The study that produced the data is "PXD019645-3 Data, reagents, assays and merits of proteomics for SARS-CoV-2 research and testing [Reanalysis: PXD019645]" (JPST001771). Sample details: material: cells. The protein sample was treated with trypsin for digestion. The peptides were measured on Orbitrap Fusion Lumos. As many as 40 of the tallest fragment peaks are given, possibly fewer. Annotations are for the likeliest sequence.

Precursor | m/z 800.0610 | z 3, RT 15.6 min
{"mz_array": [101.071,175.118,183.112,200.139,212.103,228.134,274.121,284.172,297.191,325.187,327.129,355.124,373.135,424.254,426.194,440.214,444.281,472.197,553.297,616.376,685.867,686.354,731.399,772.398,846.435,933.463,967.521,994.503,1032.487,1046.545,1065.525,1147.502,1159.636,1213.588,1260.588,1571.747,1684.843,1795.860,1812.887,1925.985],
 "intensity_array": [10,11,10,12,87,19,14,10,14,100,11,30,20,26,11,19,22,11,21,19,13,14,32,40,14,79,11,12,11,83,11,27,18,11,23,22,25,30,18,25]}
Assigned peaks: 200.139 -> a2; 228.134 -> b2; 284.172 -> y2; 772.398 -> y6; 1032.487 -> y8; 1147.502 -> y9; 1260.588 -> y10; 1571.747 -> y13-H2O
Proposed sequence: LNTYIGFSEILDMEPYVEHK
Conf.: 0.90
Chemical formula: C110H164N24O34S
Calculated mass: 2397.1562 Da
Bonds covered: 6 of 19
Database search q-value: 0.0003
Stretches of unproven order: L1-N2, T3-I10, M13-E14, P15-E18, H19-K20